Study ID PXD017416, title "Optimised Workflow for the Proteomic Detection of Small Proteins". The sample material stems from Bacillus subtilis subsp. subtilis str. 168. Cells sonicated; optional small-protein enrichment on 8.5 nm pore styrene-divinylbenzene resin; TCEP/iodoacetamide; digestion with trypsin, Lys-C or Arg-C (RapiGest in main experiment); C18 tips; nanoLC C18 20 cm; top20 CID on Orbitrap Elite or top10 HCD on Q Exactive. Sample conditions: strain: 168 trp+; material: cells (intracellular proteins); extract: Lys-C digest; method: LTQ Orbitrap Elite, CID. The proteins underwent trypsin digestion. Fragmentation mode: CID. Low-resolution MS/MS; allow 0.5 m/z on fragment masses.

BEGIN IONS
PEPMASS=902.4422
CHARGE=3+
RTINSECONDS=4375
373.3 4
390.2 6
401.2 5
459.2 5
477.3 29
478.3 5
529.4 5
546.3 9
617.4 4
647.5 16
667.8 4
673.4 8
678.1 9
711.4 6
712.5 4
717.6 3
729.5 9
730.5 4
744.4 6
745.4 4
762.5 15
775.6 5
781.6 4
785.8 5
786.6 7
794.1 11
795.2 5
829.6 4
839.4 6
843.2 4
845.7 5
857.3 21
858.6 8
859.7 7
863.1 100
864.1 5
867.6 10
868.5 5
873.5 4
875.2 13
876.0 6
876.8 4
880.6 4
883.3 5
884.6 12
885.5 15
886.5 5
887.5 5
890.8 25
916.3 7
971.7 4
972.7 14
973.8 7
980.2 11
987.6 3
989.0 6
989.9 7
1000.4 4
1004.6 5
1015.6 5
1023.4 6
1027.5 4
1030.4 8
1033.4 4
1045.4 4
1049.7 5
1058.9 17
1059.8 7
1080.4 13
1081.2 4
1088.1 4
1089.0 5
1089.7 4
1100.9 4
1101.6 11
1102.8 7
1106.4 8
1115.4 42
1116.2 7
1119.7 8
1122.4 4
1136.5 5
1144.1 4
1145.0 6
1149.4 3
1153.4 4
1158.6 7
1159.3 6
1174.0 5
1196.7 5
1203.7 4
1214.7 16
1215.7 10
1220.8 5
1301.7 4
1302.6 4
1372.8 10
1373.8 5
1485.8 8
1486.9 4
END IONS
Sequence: ATDLQSIQDEISALTDEIDGISNRT
P(correct): 99%
Modified residues: none
Molecular formula: C111H185N31O47
Mass error: +0.3 ppm
Backbone bonds with an ion: 16 of 24
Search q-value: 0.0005
Source protein: Flagellin (hag, P02968)
Taxon: Bacillus subtilis
Termini: one end was not made by the enzyme
Peak identities: {"390.2": "y3", "477.3": "y4", "647.5": "y6", "762.5": "y7", "1004.6": "y9", "1119.7": "y10", "1220.8": "y11", "867.6": "y16^2", "989.0": "y18^2", "401.2": "b4", "529.4": "b5", "729.5": "b7", "1214.7": "b11", "1301.7": "b12", "1372.8": "b13", "1485.8": "b14", "1058.9": "b20^2", "1115.4": "b21^2", "863.1": "b24^3", "744.4": "y7-H2O", "980.2": "y18-H2O^2", "1196.7": "b11-H2O", "678.1": "b13-H2O^2", "1106.4": "b21-H2O^2", "794.1": "b15^2 or y15-H2O^2", "858.6": "y8-NH3 or y16-H2O^2", "972.7": "b18^2 or b9", "1101.6": "b10 or y10-H2O", "478.3": "y4+i", "730.5": "b7+i", "745.4": "y7-H2O+i", "1302.6": "b12+i", "1373.8": "b13+i", "1486.9": "b14+i"}